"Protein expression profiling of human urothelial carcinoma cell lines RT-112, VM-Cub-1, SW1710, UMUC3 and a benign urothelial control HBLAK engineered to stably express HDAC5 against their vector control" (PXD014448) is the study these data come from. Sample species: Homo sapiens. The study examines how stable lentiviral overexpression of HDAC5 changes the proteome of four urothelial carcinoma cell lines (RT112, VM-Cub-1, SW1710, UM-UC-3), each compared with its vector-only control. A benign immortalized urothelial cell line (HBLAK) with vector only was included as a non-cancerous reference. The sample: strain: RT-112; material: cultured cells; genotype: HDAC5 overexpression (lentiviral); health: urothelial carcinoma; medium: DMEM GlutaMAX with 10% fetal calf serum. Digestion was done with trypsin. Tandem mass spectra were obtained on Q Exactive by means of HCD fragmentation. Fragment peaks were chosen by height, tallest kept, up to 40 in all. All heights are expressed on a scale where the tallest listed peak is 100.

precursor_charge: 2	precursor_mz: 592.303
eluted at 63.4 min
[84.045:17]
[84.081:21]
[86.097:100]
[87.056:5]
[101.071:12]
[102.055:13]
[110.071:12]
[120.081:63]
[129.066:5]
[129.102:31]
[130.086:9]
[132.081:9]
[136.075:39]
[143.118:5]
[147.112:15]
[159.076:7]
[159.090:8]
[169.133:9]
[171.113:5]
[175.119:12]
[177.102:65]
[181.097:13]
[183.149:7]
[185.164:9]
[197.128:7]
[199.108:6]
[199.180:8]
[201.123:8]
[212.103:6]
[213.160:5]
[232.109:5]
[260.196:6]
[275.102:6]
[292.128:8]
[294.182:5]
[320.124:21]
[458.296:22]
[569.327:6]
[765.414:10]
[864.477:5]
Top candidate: (cam)-FDVSGYPTIK
Confidence in the match: 0.35
Other possibilities: (cam)-FDVSGYPTLK (0.35)
Mass alone cannot separate the I and L versions.
What each peak is (best match): {"84.08": "immonium K-NH3", "86.10": "immonium L/I", "120.08": "immonium F", "129.10": "y1-H2O", "130.09": "y1-NH3", "136.08": "immonium Y", "147.11": "y1", "171.11": "int PT-CO", "177.10": "a1", "181.10": "int PT-H2O", "199.11": "int PT", "260.20": "y2", "292.13": "a2", "320.12": "b2", "458.30": "y4", "765.41": "y7", "864.48": "y8"}